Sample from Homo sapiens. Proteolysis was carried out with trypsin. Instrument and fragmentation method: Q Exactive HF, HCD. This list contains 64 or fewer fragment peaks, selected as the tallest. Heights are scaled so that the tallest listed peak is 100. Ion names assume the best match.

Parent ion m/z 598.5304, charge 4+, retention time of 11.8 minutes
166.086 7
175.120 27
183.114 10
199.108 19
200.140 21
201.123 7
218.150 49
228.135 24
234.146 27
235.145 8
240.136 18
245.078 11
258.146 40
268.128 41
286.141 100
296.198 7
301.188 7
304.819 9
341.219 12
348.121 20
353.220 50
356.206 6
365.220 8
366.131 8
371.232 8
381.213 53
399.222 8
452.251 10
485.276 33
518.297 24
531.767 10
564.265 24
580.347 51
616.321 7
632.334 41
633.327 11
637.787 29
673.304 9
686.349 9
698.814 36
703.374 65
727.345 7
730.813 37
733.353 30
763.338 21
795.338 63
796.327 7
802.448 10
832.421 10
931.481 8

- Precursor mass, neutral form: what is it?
  Evaluating 4 × (m/z − 1.00728) gives 2390.092 Da.

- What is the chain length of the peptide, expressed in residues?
  It has 21 residues.

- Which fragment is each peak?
  234.146 -> y2 +SK | 518.297 -> y5 +GNL | 632.334 -> y6 +N | 703.374 -> y7 +A | 802.448 -> y8 +V | 931.481 -> y9 +E | 356.206 -> b3 +RQA | 727.345 -> b6 +QQD | 564.265 -> b9++ +RDE | 637.787 -> b10++ +M(+15.99) | 673.304 -> b11++ +A | 730.813 -> b12++ +D | 795.338 -> b13++ +E | 686.349 -> y7-NH3 | 348.121 -> int. EM(+15.99)A

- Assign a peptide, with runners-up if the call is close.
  {"RQAQQDRDEM(+15.99)ADEVANGNLSK": "99%"}

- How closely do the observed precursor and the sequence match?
  Against the calculated m/z of 598.5293, the error is +1.9 ppm.

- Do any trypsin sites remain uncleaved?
  The chain stayed uncut after R1 and R7, which makes 2.

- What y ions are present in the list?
  y2, y5, y6, y7, y8 and y9.

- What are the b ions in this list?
  b3, b6, b9, b10, b11, b12 and b13.